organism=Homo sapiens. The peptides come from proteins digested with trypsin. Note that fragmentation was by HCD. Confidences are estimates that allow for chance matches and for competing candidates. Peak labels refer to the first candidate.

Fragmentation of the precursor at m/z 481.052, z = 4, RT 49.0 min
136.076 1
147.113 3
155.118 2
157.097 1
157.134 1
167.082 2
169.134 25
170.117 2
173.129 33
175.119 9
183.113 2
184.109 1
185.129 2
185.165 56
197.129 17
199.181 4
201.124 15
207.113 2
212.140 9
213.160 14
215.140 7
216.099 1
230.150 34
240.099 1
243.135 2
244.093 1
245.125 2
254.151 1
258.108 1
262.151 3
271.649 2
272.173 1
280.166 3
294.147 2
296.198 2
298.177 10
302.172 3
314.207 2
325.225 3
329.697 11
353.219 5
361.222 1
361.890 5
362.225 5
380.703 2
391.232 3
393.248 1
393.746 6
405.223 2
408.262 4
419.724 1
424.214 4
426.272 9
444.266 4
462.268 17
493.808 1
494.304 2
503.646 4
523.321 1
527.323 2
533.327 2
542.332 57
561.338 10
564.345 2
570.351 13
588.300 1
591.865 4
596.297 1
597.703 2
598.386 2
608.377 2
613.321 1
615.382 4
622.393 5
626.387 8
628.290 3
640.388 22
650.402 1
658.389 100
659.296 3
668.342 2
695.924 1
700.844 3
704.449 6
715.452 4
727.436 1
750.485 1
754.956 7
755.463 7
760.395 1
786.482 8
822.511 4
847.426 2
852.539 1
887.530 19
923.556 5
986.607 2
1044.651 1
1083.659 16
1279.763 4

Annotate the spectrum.
- internal PV-CO, 169.13
- internal VT-CO, 173.13
- y1, 175.12
- internal VT-H2O, 183.11
- a2, 185.17
- internal PV, 197.13
- internal VT, 201.12
- internal TK-H2O, 212.14
- b2, 213.16
- internal TK, 230.15
- y2-NH3, 245.13
- y2, 262.15
- internal PVT-H2O, 280.17
- b3-H2O, 296.20
- internal PVT, 298.18
- internal TVT, 302.17
- b3, 314.21
- internal KPV, 325.23
- y6++, 329.70
- y3, 361.22
- y10+++, 361.89
- y10+++ isotope, 362.23
- internal PVPV, 393.25
- y7++, 393.75
- internal VTKP, 426.27
- y8++, 444.27
- y4, 462.27
- y9++, 493.81
- y14+++, 503.65
- y10-H2O++, 533.33
- y10++, 542.33
- y5, 561.34
- y16+++, 570.35
- y11++, 591.87
- internal PVPVTK, 622.39
- y12++, 640.39
- y6, 658.39
- y13-NH3++, 695.92
- y13++, 704.45
- y14++, 754.96
- y14++ isotope, 755.46
- y7, 786.48
- y8, 887.53
- y9, 986.61
- y10, 1083.66
- y12, 1279.76

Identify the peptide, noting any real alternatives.
LVTVTKPVPVTKPVTVSR
Probability: 0.99